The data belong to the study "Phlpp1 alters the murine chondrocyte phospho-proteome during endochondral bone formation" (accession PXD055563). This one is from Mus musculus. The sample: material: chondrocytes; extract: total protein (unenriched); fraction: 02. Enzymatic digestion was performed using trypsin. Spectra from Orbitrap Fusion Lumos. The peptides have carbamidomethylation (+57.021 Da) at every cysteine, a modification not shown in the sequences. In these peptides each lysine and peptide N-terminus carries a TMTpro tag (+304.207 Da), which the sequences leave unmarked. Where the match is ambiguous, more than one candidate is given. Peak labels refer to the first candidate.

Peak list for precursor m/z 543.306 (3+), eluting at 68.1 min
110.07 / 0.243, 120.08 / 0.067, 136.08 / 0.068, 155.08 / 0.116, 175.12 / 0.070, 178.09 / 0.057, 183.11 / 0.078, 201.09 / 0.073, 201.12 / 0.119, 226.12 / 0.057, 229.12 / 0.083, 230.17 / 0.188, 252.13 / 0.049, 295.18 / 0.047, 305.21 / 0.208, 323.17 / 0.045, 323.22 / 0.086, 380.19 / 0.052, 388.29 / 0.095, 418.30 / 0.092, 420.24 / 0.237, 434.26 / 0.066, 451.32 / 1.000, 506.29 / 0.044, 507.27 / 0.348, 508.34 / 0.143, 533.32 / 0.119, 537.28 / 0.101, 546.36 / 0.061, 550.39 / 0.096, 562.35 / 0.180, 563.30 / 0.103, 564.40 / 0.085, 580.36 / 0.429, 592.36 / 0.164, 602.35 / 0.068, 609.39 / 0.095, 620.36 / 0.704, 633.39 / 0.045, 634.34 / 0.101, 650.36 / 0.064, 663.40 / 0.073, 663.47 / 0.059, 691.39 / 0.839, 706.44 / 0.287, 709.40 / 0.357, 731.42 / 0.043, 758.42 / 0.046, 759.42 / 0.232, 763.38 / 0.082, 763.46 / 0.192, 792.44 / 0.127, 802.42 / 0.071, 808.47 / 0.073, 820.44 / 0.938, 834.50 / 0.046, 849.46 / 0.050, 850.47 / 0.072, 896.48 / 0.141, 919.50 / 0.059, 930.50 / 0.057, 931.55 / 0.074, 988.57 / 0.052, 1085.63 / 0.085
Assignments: 451.32 is y1 +K, 580.36 is y2 +E, 709.40 is y3 +E, 808.47 is y4 +V, 420.24 is b1 +D, 507.27 is b2 +S, 620.36 is b3 +L, 691.39 is b4 +A, 820.44 is b5 +E, 919.50 is b6 +V, 562.35 is y2-H2O, 602.35 is b3-H2O, 592.36 is a3, 663.40 is a4, 792.44 is a5, 183.11 is int(SL-H2O), 201.09 is int(AE), 201.12 is int(SL), 229.12 is int(EV), 305.21 is intact tag
Leading candidate: DSLAEVEEK
Est. probability: 99%
Modifications: only the fixed ones
Formula: C58[13C]14H120N12[15N]4O25
Monoisotopic mass: 1626.8962 Da
Intensity explained: 60%
Backbone bonds with an ion: 8 of 8
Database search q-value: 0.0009
From protein: Leucine-rich repeat flightless-interacting protein 1 (Lrrfip1, Q3UZ39)
Taxon: Mus musculus
Measured neutral mass: 1626.896 Da